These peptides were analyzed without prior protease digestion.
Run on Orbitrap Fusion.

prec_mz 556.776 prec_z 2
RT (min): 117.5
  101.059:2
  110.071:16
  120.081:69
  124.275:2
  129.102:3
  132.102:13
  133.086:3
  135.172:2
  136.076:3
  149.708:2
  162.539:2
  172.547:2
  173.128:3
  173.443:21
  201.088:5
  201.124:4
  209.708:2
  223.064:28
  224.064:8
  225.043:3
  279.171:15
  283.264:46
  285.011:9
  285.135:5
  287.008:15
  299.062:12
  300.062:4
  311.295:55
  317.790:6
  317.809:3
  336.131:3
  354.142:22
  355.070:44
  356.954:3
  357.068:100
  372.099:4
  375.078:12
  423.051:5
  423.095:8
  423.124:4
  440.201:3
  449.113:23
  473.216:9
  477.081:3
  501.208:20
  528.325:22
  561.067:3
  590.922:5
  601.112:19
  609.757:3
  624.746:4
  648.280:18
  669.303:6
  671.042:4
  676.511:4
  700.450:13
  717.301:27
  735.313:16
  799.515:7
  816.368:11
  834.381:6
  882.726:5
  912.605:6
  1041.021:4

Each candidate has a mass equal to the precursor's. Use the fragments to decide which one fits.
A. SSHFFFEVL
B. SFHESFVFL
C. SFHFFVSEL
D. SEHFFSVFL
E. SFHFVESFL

D, which is SEHFFSVFL. Count of matched b and y ions: 1 for A, 5 for B, 1 for C, 7 for D and 3 for E.

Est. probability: 99%
Assignments: imm F 120.08, b(6)-H2O 717.30, b(3) 354.14, b(4) 501.21, b(5) 648.28, b(6) 735.31, imm H 110.07, y(2) 279.17, y(1) 132.10, b(7)-H2O 816.37, a(4) 473.22, b(7) 834.38, b(3)-H2O 336.13